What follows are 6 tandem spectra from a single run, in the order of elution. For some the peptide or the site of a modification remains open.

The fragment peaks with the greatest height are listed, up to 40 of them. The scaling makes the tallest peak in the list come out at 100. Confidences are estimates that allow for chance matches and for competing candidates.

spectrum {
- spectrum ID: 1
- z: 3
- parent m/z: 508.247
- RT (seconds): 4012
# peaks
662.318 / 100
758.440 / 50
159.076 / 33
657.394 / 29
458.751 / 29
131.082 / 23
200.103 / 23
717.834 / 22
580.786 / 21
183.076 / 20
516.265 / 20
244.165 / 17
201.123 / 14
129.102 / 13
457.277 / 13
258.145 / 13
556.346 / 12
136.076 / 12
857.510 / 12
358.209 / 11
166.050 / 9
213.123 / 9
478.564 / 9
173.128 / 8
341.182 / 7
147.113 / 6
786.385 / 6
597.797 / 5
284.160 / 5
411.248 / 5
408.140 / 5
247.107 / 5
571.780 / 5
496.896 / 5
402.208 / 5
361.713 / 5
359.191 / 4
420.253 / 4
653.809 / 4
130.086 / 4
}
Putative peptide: AQYEDIANRSRAE (prob. 90%)
Interpreted peaks: 402.208 -> y7^2, 458.751 -> y8^2, 516.265 -> y9^2, 580.786 -> y10^2, 662.318 -> y11^2, 200.103 -> b2, 786.385 -> y7-NH3, 571.780 -> y10-H2O^2, 653.809 -> y11-NH3^2, 717.834 -> y12-NH3^2, 183.076 -> b2-NH3, 408.140 -> int. YED, 136.076 -> imm(Y)

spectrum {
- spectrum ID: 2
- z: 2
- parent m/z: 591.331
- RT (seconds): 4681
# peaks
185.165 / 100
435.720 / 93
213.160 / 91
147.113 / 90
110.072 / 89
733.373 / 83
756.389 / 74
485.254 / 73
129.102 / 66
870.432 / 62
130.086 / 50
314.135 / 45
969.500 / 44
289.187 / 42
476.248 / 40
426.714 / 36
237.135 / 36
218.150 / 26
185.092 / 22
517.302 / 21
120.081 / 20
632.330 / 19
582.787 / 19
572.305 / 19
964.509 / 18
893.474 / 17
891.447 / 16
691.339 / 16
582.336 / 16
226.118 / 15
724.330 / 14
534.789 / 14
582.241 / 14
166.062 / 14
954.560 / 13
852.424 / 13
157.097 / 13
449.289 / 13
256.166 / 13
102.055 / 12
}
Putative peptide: LVVHTDIDAAK (prob. 99%)
Interpreted peaks: 147.113 -> y1, 218.150 -> y2, 289.187 -> y3, 517.302 -> y5, 632.330 -> y6, 733.373 -> y7, 870.432 -> y8, 435.720 -> y8^2, 969.500 -> y9, 485.254 -> y9^2, 534.789 -> y10^2, 213.160 -> b2, 449.289 -> b4, 893.474 -> b8, 964.509 -> b9, 129.102 -> y1-H2O, 130.086 -> y1-NH3, 852.424 -> y8-H2O, 426.714 -> y8-H2O^2, 476.248 -> y9-H2O^2, 185.165 -> a2, 237.135 -> int. VH, 110.072 -> imm(H)

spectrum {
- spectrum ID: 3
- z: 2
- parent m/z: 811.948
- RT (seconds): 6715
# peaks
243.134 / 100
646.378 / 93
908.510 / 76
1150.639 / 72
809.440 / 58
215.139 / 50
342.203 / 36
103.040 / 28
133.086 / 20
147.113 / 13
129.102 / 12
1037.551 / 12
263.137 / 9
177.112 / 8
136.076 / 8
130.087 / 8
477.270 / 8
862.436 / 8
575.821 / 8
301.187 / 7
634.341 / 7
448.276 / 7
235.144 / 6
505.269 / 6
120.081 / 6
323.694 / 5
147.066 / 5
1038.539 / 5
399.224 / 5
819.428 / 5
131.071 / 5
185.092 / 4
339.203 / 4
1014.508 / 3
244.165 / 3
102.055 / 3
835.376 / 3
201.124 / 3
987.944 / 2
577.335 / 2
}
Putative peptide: (+43.01)-STLKLEVYPTSLTK (prob. 90%)
Interpreted peaks: 147.113 -> y1, 448.276 -> y4, 646.378 -> y6, 809.440 -> y7, 908.510 -> y8, 1037.551 -> y9, 1150.639 -> y10, 575.821 -> y10^2, 129.102 -> y1-H2O, 130.087 -> y1-NH3, 399.224 -> b7-NH3^2, 201.124 -> int. SL, 215.139 -> int. TL, 235.144 -> int. VY-CO, 243.134 -> int. LE, 263.137 -> int. VY, 342.203 -> int. LEV, 505.269 -> int. LEVY, 102.055 -> imm(E), 136.076 -> imm(Y)

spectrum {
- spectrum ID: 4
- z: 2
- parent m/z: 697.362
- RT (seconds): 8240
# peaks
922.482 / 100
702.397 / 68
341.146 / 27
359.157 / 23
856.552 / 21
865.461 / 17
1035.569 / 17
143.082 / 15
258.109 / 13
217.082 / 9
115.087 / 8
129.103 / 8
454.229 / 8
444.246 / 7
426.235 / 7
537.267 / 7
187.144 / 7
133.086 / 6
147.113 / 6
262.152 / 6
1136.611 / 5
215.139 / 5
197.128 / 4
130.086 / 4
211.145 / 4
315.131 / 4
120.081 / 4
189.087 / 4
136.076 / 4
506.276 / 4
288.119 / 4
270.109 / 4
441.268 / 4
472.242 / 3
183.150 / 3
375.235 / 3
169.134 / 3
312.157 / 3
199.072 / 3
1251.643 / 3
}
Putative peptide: AADTIGYPVMIRS (prob. 99%)
Interpreted peaks: 262.152 -> y2, 375.235 -> y3, 506.276 -> y4, 702.397 -> y6, 865.461 -> y7, 922.482 -> y8, 1035.569 -> y9, 1136.611 -> y10, 1251.643 -> y11, 143.082 -> b2, 258.109 -> b3, 359.157 -> b4, 472.242 -> b5, 341.146 -> b4-H2O, 454.229 -> b5-H2O, 115.087 -> a2, 444.246 -> a5, 169.134 -> int. PV-CO, 187.144 -> int. TI-CO, 189.087 -> int. DT-CO, 197.128 -> int. PV, 199.072 -> int. DT-H2O, 215.139 -> int. TI, 217.082 -> int. DT, 270.109 -> int. ADT-H2O, 288.119 -> int. ADT, 136.076 -> imm(Y)

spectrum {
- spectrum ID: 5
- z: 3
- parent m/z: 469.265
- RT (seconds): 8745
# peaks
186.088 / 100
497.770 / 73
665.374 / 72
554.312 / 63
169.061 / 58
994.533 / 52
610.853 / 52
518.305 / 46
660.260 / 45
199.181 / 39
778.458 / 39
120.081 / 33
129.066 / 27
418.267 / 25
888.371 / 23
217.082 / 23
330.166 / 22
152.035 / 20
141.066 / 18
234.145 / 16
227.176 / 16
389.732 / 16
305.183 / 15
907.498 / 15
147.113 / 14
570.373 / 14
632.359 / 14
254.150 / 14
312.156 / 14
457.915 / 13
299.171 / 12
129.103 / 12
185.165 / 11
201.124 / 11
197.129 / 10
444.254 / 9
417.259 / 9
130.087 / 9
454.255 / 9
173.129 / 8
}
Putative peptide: GQLISELFTNRK (prob. 50%); GQLLSELFTNRK (prob. 50%)
I/L variants: identical fragment masses.
Interpreted peaks (top candidate): 147.113 -> y1, 417.259 -> y3, 518.305 -> y4, 665.374 -> y5, 778.458 -> y6, 389.732 -> y6^2, 907.498 -> y7, 454.255 -> y7^2, 994.533 -> y8, 497.770 -> y8^2, 554.312 -> y9^2, 610.853 -> y10^2, 186.088 -> b2, 299.171 -> b3, 129.103 -> y1-H2O, 130.087 -> y1-NH3, 169.061 -> b2-NH3, 173.129 -> int. IS-CO, 199.181 -> int. LI-CO, 201.124 -> int. IS, 217.082 -> int. SE, 227.176 -> int. LI, 312.156 -> int. ISE-H2O, 330.166 -> int. ISE, 120.081 -> imm(F)

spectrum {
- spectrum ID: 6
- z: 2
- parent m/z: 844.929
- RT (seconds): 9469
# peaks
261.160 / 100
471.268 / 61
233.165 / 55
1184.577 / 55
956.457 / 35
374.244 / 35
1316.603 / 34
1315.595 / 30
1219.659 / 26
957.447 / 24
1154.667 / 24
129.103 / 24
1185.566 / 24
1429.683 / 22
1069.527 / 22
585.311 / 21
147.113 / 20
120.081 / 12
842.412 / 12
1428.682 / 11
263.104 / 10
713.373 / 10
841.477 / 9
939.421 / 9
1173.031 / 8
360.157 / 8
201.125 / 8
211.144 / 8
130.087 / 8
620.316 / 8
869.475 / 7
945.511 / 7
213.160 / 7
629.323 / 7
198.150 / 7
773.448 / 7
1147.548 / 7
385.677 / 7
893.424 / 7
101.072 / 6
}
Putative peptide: IFLMDLNEQNPRAQ (prob. 99%)
Interpreted peaks: 471.268 -> y4, 585.311 -> y5, 713.373 -> y6, 842.412 -> y7, 956.457 -> y8, 1069.527 -> y9, 1184.577 -> y10, 1315.595 -> y11, 1428.682 -> y12, 261.160 -> b2, 374.244 -> b3, 620.316 -> b5, 939.421 -> y8-NH3, 233.165 -> a2, 360.157 -> int. LMD, 101.072 -> imm(Q), 120.081 -> imm(F), 1316.603 -> y11 M+1

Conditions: Sampled organism(s): Homo sapiens. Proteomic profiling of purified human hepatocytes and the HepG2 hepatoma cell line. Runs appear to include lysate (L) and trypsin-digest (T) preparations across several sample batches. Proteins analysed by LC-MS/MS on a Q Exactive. Recorded for this sample: method: Q Exactive, LC-MS/MS. Ions fragmented via HCD.